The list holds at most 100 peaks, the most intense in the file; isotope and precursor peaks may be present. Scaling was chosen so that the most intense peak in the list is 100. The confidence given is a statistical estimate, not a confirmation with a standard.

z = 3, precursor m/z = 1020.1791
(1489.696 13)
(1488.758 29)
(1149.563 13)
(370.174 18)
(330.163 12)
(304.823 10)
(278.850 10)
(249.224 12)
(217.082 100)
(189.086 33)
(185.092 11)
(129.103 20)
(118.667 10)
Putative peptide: SELPSGQSLSPETEKPNALDVVGYIENGK
Chance of being right: 60%
Precursor neutral mass: 3057.515 Da
Peak identities: 129.103 y1-H2O, 185.092 int(PS), 189.086 a2, 217.082 b2, 330.163 b3, 370.174 int(PSGQ), 1488.758 y14

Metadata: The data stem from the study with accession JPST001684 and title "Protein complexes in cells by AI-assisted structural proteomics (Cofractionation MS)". The sample was sourced from Bacillus subtilis subsp. subtilis str. 168. Sample details: strain: 168. Digestion protease: trypsin. Instrument for these spectra: Q Exactive.